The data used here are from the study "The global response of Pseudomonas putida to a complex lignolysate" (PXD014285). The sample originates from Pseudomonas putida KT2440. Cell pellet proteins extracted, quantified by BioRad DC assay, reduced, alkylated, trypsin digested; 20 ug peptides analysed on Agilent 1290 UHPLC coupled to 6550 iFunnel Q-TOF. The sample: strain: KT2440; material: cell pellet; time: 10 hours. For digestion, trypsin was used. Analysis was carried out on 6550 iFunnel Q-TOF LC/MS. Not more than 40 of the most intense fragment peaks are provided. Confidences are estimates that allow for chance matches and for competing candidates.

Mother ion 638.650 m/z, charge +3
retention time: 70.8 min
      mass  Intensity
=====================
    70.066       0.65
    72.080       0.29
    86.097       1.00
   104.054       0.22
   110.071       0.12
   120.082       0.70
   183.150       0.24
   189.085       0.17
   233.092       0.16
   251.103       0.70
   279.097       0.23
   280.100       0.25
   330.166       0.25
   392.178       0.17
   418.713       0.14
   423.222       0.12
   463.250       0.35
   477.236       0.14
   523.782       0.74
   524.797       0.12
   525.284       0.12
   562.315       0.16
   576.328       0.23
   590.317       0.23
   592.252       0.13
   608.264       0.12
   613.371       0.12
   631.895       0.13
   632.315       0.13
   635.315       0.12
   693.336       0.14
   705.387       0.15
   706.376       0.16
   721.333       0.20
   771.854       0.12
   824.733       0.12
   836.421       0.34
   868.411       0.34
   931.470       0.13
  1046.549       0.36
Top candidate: DYLTDLFPIMELGTSAK
Conf.: 99%
Next best: none close
PTMs: none
Elemental formula: C87H136N18O28S
Intensity explained: 70%
Cleavages seen: 9 of 16
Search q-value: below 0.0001
From protein: Isocitrate dehydrogenase [NADP] (idh, Q88FS1)
Location: 549-565
Species: Pseudomonas putida
Neutral mass: 1912.928 Da
Order not shown by the fragments: D1-Y2, T4-D5, P8-I9, G13-K17
Assignments: 463.250 y5 | 576.328 y6 | 705.387 y7 | 836.421 y8 | 418.713 y8^2 | 1046.549 y10 | 523.782 y10^2 | 279.097 b2 | 392.178 b3 | 608.264 b5 | 721.333 b6 | 868.411 b7 | 251.103 a2 | 189.085 TS internal | 330.166 LTD internal | 477.236 TDLF internal | 70.066 P immonium | 86.097 L/I immonium | 104.054 M immonium | 120.082 F immonium